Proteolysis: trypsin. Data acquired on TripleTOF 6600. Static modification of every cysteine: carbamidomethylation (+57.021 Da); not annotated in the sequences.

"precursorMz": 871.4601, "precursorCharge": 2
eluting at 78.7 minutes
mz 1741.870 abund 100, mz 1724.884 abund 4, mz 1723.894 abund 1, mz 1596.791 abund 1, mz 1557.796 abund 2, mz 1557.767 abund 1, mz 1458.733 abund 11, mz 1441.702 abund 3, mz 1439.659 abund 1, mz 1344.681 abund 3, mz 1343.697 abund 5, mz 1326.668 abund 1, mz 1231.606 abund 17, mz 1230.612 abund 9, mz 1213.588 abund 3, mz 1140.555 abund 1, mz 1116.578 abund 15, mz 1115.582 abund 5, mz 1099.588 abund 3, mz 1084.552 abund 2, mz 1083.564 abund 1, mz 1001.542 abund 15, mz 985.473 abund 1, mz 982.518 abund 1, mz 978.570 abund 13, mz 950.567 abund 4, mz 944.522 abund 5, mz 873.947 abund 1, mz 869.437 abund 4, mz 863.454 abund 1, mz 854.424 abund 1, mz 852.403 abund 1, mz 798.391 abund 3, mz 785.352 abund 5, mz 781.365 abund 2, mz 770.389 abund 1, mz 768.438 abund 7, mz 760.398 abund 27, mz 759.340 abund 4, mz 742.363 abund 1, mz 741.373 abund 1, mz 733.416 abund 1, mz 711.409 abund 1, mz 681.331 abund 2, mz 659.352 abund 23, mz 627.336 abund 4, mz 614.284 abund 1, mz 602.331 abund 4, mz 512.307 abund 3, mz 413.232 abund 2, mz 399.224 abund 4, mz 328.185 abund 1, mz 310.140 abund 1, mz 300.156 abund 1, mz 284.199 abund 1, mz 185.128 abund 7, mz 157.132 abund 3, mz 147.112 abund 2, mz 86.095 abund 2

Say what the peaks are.
147.112 = y1 | 602.331 = y5 | 659.352 = y6 | 760.398 = y7 | 944.522 = y9 | 1001.542 = y10 | 1115.582 = y11 | 1230.612 = y12 | 1343.697 = y13 | 1458.733 = y14 | 1557.796 = y15 | 185.128 = b2 | 284.199 = b3 | 399.224 = b4 | 512.307 = b5 | 627.336 = b6 | 741.373 = b7 | 798.391 = b8 | 869.437 = b9 | 982.518 = b10 | 1083.564 = b11 | 1213.588 = y12-NH3 | 1326.668 = y13-NH3 | 1441.702 = y14-NH3 | 770.389 = y15-H2O++ | 781.365 = b8-NH3 | 852.403 = b9-NH3 | 157.132 = a2 | 328.185 = internal-LVD | 86.095 = Imm-L/I

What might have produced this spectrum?
ALVDLDNGALTGPQMVK - 99%

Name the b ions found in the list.
b2, b3, b4, b5, b6, b7, b8, b9, b10 and b11.